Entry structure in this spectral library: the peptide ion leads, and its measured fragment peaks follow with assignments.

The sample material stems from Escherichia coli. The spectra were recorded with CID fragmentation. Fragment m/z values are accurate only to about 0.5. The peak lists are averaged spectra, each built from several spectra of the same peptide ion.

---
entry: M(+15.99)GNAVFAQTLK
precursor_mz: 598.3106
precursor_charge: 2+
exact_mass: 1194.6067
x: [361.30,374.10,390.20,444.10,461.10,470.70,472.10,489.10,490.20,492.70,504.80,526.20,526.80,538.90,557.80,560.00,561.00,566.20,568.70,584.90,587.00,589.10,590.40,618.40,686.80,690.30,697.30,707.20,708.40,729.40,738.10,747.20,788.80,806.40,807.30,817.70,835.40,877.20,878.50,991.70]
height: [8.3,7.0,24.9,12.9,15.4,6.8,27.5,29.9,8.1,28.7,17.9,16.6,7.6,10.7,6.8,20.0,13.9,32.1,7.9,6.7,7.1,29.4,7.1,11.5,8.1,6.8,8.3,100.0,47.8,7.7,63.2,12.7,6.6,43.9,21.6,6.8,6.9,36.4,14.3,11.3]
assignment: ["y3",null,"b4",null,"a5",null,"b5-NH3 or y4-NH3","y4 or b5",null,null,null,null,null,null,null,"y5",null,null,null,null,null,"precursor-H2O++",null,null,null,null,null,"y6 or b7",null,null,null,null,null,"y7","y7 iso1",null,"b8","y8",null,"y9"]
Estimated probability: 0.99